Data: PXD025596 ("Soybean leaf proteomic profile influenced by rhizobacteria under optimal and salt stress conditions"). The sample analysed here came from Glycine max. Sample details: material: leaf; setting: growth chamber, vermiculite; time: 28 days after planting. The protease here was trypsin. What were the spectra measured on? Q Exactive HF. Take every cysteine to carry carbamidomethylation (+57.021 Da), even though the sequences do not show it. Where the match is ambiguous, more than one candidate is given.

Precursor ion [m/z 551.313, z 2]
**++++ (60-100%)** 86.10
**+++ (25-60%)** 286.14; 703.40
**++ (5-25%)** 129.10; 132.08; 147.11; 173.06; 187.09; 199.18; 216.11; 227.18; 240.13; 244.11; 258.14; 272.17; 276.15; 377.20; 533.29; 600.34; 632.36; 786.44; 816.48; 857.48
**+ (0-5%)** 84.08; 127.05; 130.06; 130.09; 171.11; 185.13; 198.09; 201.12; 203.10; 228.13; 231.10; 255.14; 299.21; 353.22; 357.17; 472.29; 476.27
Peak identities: 147.11: y1 +K | 276.15: y2 +E | 377.20: y3 +T | 476.27: y4 +V | 533.29: y5 +G | 632.36: y6 +V | 703.40: y7 +A | 816.48: y8 +L | 173.06: b2 +GD | 286.14: b3 +L | 129.10: y1-H2O | 130.09: y1-NH3 | 258.14: a3 | 171.11: internal AV | 185.13: internal LA | 199.18: internal LL-CO | 201.12: internal VT | 203.10: internal TE-CO | 227.18: internal LL | 228.13: internal AVG | 231.10: internal TE | 84.08: K-NH3 immonium | 86.10: L/I immonium
ID: GDLLAVGVTEK
Certainty: 0.50
Runners-up: GDILAVGVTEK [0.50]
Probable second peptide in the scan: GWASVQSIPR (2+), giving 244.11: b2 | 272.17: y2 | 472.29: y4 | 600.34: y5 | 786.44: y7 | 857.48: y8